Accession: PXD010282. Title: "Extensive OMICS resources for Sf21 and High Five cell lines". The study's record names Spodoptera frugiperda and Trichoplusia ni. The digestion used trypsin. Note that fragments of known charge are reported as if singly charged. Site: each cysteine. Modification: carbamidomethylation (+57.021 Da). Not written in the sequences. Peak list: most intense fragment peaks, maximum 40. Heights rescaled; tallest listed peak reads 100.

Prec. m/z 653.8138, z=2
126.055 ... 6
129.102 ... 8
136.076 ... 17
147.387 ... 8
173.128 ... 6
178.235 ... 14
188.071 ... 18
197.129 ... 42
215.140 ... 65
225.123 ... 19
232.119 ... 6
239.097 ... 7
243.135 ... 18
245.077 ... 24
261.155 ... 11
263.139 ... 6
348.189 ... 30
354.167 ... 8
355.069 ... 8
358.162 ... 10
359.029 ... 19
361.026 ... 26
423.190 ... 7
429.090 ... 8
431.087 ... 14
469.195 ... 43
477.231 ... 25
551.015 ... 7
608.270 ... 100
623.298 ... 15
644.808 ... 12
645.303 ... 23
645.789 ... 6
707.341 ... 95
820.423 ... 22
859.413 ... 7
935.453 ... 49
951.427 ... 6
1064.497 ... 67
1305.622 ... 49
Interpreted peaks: y3 +GGK = 261.155; y4 +S = 348.189; y5 +E = 477.231; y6 +M = 608.270; y7 +V = 707.341; y8 +L = 820.423; y9 +D = 935.453; y10 +E = 1064.497; b2 +EL = 243.135; y1-H2O = 129.102; b2-H2O = 225.123; b4-H2O = 469.195; a2 = 215.140; parent-H2O²⁺ = 644.808; parent-NH3²⁺ = 645.303; internal ED = 245.077; internal LED = 358.162
Top candidate: ELEDLVMESGGK
Certainty: 0.99
Modified residues: none | Precursor mass error: +0.6 ppm | Intensity explained: 67% | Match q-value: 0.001 | Source protein: Carbohydrate sulfotransferase 3 (LOC113492552, A0A7E5VC37) | Species: Trichoplusia ni